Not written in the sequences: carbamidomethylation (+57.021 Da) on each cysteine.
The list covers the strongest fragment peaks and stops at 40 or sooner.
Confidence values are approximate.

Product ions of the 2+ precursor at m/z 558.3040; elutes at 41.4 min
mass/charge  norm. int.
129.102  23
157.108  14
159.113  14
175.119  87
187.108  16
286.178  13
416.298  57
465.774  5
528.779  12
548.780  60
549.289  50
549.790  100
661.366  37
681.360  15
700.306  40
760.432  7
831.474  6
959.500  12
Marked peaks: y1 175.119, y3 416.298, y8 959.500, b6 700.306, y1-H2O 157.108, parent-H2O++ 549.289, parent-NH3++ 549.790
ID: RPEMADKLR
Chance of being right: 90%
Not ruled out: -
PTMs: none; Elemental formula: C46H82N16O14S; Theoretical neutral mass: 1114.5917 Da; Bond coverage: 3 of 8; Species: Pseudomonas putida; Neutral mass: 1114.593 Da
Likely co-fragmented peptide: SVVAVGTEAKR, charge 2, m/z 558.82; its peaks: b2 187.108, b3 286.178, y6 661.366, y7 760.432, y8 831.474

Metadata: The origin of the sample is Pseudomonas putida KT2440. Experimental condition: strain: PaW85 (KT2440 isogenic); material: whole cells; genotype: wild type; medium: M9 glucose + casamino acids; time: mid-log phase. Enzyme used for proteolysis: trypsin. The data come from LTQ Orbitrap XL.